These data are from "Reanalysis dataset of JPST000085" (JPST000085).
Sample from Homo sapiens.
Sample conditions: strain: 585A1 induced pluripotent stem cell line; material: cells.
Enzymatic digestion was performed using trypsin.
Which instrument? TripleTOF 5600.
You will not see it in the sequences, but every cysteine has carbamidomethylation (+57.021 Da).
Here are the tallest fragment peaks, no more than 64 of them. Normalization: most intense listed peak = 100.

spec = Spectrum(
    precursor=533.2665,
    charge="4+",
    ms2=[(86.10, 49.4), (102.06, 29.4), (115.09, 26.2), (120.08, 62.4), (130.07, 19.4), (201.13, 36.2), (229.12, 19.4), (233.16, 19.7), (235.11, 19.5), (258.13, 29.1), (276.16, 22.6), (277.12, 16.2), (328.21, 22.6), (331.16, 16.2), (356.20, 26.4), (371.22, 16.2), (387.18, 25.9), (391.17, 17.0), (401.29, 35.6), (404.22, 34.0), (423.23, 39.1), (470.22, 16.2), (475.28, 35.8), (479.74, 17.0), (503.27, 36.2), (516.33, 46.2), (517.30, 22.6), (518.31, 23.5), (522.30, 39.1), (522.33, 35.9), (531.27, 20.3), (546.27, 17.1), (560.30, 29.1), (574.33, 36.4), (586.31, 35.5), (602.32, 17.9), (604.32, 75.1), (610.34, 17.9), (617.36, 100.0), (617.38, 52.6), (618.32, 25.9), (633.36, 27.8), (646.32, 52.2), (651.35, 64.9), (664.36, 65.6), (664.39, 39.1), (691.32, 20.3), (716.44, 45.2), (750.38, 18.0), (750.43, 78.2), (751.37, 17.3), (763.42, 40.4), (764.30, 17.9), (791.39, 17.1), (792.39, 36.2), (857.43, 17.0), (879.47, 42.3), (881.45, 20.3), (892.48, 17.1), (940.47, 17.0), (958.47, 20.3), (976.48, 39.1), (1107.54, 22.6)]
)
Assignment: RQAFTPSSTMMEVFLQEK, probability 99%
Molecular formula: C93H148N24O29S2
Mass error: +3.9 ppm
Bond coverage: 10 of 17
Taxon: Homo sapiens
Neutral mass: 2129.037 Da
Residues the ladder does not order: R1-A3, P6-T9, E12-V13, E17-K18
Annotation: 86.10: imm. L/I, 102.06: imm. E, 120.08: imm. F, 130.07: y2-NH3^2, 276.16: y2, 328.21: a3, 356.20: b3, 387.18: y3-NH3, 404.22: y3, 479.74: b9-H2O^2, 503.27: b4, 517.30: y4, 586.31: b5-H2O, 604.32: b5, 664.36: y5, 857.43: b8-H2O, 892.48: y7, 958.47: b9-H2O, 976.48: b9, 1107.54: b10